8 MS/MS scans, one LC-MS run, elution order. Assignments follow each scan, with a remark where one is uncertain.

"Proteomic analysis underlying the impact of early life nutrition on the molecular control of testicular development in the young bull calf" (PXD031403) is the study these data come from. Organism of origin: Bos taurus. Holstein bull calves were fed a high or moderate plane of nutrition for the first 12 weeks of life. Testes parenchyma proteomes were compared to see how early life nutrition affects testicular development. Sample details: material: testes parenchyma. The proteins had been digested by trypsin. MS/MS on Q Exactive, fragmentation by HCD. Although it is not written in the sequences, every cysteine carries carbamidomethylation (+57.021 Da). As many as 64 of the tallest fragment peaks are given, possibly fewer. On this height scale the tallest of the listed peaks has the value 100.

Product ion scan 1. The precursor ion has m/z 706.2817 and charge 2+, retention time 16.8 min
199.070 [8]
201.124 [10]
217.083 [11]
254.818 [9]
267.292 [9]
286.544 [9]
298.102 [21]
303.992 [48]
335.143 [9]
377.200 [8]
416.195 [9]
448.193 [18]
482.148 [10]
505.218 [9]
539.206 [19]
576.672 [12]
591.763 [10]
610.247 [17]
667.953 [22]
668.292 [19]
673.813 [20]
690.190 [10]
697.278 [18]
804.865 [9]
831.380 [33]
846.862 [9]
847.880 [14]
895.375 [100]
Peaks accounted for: 539.206 y4, 610.247 y5, 697.278 y6, 895.375 y8, 448.193 y8²⁺, 505.218 y9²⁺, 831.380 y8-CH4SO, 416.195 y8-CH4SO²⁺, 298.102 b3-H2O
Proposed sequence: EADSNPTSAGM(ox)CR, probability 90%
PTMs: oxidation on M11
Elemental formula: C52H86N18O24S2
Calculated monoisotopic mass: 1410.5504 Da
Precursor neutral mass: 1410.549 Da

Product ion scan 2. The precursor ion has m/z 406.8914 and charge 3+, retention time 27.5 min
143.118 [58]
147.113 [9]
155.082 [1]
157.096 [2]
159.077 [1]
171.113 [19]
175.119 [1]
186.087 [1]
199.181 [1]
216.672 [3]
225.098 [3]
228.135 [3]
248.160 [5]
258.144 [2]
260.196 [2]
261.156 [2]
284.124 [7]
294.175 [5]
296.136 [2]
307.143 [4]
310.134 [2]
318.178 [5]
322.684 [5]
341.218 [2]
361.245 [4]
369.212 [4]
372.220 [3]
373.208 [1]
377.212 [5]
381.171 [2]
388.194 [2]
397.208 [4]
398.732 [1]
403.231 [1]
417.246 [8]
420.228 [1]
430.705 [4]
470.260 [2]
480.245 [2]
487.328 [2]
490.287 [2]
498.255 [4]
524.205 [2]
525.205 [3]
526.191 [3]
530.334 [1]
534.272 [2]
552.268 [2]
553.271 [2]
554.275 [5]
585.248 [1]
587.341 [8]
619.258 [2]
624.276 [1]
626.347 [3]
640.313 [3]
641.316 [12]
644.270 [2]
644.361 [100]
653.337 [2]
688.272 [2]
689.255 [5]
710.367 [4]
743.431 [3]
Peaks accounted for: 147.113 y1, 260.196 y2, 487.328 y5, 373.208 y10³⁺, 619.258 b5, 310.134 b5²⁺, 430.705 b8²⁺, 480.245 b9²⁺
Proposed sequence: THNEHLAGVLK, probability 65%; else HSGQDVHVVLK, probability 15%
The evidence is split between these peptides.
Precursor neutral mass: 1217.652 Da

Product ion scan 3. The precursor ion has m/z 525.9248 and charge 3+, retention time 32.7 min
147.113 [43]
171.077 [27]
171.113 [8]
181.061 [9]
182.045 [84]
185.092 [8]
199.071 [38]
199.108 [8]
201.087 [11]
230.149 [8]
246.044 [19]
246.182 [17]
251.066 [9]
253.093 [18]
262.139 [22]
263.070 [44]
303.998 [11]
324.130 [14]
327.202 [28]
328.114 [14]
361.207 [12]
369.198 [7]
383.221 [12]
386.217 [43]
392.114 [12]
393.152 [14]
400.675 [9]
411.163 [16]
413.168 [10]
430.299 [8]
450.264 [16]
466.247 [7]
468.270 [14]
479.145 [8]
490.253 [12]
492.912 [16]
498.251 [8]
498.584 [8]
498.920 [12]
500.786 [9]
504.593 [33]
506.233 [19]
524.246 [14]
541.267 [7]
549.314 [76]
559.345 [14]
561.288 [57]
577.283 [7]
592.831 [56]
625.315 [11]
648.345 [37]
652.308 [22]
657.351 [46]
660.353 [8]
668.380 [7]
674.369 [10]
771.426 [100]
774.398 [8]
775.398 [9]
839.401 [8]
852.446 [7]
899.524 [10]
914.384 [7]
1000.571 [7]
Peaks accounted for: 147.113 y1, 246.182 y2, 430.299 y4, 559.345 y5, 674.369 y6, 771.426 y7, 386.217 y7²⁺, 899.524 y8, 450.264 y8²⁺, 1000.571 y9, 500.786 y9²⁺, 549.314 y10²⁺, 592.831 y11²⁺, 657.351 y12²⁺, 263.070 b2, 392.114 b3, 479.145 b4, 648.345 y12-H2O²⁺, 199.071 b2-CH4SO, 328.114 b3-CH4SO, 504.593 precursor-CH4SO³⁺, 171.113 int(PT-CO), 185.092 int(SP), 199.108 int(PT), 201.087 int(EA), 230.149 int(TK), 327.202 int(PTK), 413.168 int(PDEA)
Proposed sequence: DM(ox)ESPTKPDEALVK, probability 99%
PTMs: oxidation on M2
Elemental formula: C66H110N16O26S
Calculated monoisotopic mass: 1574.7498 Da
Precursor neutral mass: 1574.753 Da

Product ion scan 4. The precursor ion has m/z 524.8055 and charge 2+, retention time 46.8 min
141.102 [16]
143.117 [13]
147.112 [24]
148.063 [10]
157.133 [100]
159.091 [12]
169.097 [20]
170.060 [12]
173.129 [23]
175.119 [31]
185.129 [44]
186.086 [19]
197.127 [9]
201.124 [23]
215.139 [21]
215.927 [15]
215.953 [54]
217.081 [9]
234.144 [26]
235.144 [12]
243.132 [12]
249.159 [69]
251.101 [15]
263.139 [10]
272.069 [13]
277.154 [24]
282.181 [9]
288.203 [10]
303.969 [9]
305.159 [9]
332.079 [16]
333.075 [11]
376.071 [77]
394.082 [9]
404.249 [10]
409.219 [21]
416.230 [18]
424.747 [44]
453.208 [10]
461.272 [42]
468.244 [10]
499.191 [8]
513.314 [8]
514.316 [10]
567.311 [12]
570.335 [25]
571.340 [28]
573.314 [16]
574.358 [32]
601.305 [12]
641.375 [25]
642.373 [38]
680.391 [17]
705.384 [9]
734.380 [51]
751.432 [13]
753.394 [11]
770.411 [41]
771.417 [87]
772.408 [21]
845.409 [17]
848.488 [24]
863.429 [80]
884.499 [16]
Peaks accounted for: 147.112 y1, 234.144 y2, 468.244 y4, 567.311 y5, 680.391 y6, 751.432 y7, 848.488 y8, 424.747 y8²⁺, 201.124 b2, 416.230 y8-NH3²⁺, 173.129 a2
Proposed sequence: VTPAIVAYSK, probability 99%
PTMs: none
Elemental formula: C49H81N11O14
Calculated monoisotopic mass: 1047.5964 Da
Precursor neutral mass: 1047.596 Da
Looks chimeric with: YLEAGPAGLR (2+), giving 175.119 y1, 277.154 b2, 288.203 y2, 513.314 y5, 570.335 y6, 641.375 y7, 770.411 y8

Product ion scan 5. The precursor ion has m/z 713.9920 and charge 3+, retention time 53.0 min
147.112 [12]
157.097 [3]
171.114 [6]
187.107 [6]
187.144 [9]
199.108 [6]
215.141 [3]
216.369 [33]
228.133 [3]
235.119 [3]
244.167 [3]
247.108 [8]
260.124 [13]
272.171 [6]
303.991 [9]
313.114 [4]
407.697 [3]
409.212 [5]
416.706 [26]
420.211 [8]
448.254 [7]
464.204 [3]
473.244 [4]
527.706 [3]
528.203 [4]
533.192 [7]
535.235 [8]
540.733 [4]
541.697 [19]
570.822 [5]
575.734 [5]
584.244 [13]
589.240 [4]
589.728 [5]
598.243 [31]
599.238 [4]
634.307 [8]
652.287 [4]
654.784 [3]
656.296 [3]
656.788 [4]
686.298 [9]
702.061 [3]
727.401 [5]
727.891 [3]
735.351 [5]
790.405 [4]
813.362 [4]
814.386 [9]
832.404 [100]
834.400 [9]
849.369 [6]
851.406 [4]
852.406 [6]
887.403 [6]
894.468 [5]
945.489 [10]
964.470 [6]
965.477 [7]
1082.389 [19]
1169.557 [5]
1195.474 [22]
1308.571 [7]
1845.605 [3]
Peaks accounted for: 147.112 y1, 420.211 y4, 535.235 y5, 634.307 y6, 735.351 y7, 832.404 y8, 416.706 y8²⁺, 945.489 y9, 473.244 y9²⁺, 1082.389 b10, 541.697 b10²⁺, 1195.474 b11, 598.243 b11²⁺, 1308.571 b12, 654.784 b12²⁺, 814.386 y8-H2O, 407.697 y8-H2O²⁺, 533.192 b10-NH3²⁺, 589.240 b11-H2O²⁺, 589.728 b11-NH3²⁺, 171.114 int(PT-CO), 199.108 int(PT), 228.133 int(NL)
Proposed sequence: DPTCAHGNDNLLPTVDGTDK, probability 90%
PTMs: only the fixed ones
Elemental formula: C87H138N26O35S
Calculated monoisotopic mass: 2138.9539 Da
Precursor neutral mass: 2138.954 Da

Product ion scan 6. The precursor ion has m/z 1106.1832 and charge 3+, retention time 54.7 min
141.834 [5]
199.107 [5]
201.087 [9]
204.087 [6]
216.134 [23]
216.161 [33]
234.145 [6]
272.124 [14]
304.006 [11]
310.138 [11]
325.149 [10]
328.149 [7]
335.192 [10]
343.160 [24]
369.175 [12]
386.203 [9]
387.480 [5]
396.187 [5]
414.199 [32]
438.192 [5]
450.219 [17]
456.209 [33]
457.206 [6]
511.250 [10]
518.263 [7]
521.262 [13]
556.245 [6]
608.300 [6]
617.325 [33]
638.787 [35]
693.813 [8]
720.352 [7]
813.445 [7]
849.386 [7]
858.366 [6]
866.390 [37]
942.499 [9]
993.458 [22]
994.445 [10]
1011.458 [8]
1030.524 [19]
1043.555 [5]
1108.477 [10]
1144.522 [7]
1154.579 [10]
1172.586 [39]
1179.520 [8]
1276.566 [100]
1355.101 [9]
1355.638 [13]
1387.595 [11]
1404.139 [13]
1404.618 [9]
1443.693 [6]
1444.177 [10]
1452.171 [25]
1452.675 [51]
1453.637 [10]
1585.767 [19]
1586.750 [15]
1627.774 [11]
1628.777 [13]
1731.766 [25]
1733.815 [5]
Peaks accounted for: 234.145 y2, 335.192 y3, 450.219 y4, 521.262 y5, 720.352 y7, 849.386 y8, 993.458 y10, 1108.477 y11, 1179.520 y12, 1276.566 y13, 638.787 y13²⁺, 1404.618 y14, 1731.766 y17, 866.390 y17²⁺, 1355.101 y26²⁺, 1452.171 y28²⁺, 272.124 b3, 343.160 b4, 414.199 b5, 511.250 b6, 608.300 b7, 1030.524 b11, 1585.767 b16, 216.134 y2-H2O, 1387.595 y14-NH3, 693.813 y14-H2O²⁺, 325.149 b4-H2O, 396.187 b5-H2O, 386.203 a5, 199.107 int(PT), 201.087 int(AE), 310.138 int(TEP-H2O), 328.149 int(TEP), 369.175 int(EAAP), 456.209 int(PTEQ), 518.263 int(PPPPE), 617.325 int(PPPPEV), 1452.675 y28²⁺ M+1
Proposed sequence: AAEAAPPPPEVPVETEPTEQPADGSEQAADTSK, probability 99%
PTMs: none
Elemental formula: C140H218N36O57
Calculated monoisotopic mass: 3315.5267 Da
Precursor neutral mass: 3315.528 Da

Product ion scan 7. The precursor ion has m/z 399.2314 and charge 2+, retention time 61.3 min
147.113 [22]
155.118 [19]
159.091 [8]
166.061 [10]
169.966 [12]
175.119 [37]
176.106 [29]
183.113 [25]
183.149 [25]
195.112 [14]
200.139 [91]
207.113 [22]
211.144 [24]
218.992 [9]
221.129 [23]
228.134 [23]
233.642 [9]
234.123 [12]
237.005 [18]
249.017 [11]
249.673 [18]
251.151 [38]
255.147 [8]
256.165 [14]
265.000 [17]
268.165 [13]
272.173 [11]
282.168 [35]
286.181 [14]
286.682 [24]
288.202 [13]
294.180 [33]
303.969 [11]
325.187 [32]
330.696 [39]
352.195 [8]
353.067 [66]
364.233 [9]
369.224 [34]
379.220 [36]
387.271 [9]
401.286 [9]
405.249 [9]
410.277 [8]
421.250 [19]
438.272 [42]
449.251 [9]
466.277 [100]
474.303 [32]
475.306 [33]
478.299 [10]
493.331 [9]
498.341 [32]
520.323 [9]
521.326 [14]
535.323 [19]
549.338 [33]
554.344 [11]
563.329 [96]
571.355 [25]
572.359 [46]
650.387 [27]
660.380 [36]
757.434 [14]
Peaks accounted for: 147.113 y1, 294.180 y2, 478.299 y4, 549.338 y5, 650.387 y6, 221.129 a2
Proposed sequence: FTAAIFK, probability 90%
PTMs: none
Elemental formula: C40H60N8O9
Calculated monoisotopic mass: 796.4483 Da
Precursor neutral mass: 796.448 Da

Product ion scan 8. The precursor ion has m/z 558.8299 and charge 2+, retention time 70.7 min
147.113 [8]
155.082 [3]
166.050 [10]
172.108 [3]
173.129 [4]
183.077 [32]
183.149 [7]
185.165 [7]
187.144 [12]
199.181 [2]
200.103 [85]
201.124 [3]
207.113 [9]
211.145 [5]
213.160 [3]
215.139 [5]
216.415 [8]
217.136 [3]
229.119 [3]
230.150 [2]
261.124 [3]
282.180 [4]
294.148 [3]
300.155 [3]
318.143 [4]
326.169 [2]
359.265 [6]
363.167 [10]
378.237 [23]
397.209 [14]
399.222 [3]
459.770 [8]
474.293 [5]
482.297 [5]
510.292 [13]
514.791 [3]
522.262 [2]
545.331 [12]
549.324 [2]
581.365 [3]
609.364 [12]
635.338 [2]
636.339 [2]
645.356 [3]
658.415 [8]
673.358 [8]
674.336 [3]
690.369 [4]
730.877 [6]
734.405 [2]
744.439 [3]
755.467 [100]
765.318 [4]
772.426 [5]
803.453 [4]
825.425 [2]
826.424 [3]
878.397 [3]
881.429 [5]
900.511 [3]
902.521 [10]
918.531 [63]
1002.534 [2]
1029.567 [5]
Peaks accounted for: 147.113 y1, 690.369 y6, 803.453 y7, 902.521 y8, 215.139 b2, 187.144 a2
Proposed sequence: TIVLLDSVEK, probability 90%
PTMs: none
Elemental formula: C50H89N11O17
Calculated monoisotopic mass: 1115.6438 Da
Precursor neutral mass: 1115.645 Da
Looks chimeric with: AQYPIADLVK (2+), giving 200.103 b2, 359.265 y3, 363.167 b3, 474.293 y4, 545.331 y5, 658.415 y6, 755.467 y7, 918.531 y8